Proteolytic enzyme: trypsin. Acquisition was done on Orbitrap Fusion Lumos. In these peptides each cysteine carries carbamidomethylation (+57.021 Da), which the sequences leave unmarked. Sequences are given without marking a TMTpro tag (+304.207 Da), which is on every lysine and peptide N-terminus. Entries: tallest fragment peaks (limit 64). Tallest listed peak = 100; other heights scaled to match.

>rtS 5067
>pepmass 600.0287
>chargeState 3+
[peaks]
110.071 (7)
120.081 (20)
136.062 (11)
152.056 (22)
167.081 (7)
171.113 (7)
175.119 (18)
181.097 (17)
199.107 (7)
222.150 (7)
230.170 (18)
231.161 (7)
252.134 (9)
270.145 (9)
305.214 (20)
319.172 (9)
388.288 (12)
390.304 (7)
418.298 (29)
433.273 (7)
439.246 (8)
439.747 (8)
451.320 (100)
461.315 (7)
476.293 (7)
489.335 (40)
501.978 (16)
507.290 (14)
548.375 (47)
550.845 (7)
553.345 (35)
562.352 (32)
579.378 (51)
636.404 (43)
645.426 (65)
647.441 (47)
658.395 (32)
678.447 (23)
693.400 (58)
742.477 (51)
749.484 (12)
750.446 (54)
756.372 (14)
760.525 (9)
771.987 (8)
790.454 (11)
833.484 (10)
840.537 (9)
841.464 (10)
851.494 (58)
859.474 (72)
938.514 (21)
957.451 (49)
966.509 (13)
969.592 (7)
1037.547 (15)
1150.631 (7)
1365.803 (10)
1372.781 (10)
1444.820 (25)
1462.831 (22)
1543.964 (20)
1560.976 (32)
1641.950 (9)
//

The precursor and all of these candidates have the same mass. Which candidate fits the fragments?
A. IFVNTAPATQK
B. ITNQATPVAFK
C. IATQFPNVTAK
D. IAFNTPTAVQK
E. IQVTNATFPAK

D: IAFNTPTAVQK. Ion matches (b and y): 3 for A, 3 for B, 3 for C, 9 for D and 3 for E.

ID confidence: 0.99
Peak identities: {"120.081": "immonium F", "252.134": "internal PTA-H2O", "270.145": "internal PTA", "305.214": "intact tag", "390.304": "a1", "418.298": "b1", "451.320": "y1", "489.335": "b2", "562.352": "y2-NH3", "579.378": "y2", "636.404": "b3", "678.447": "y3", "749.484": "y4", "750.446": "b4", "833.484": "b5-H2O", "851.494": "b5"}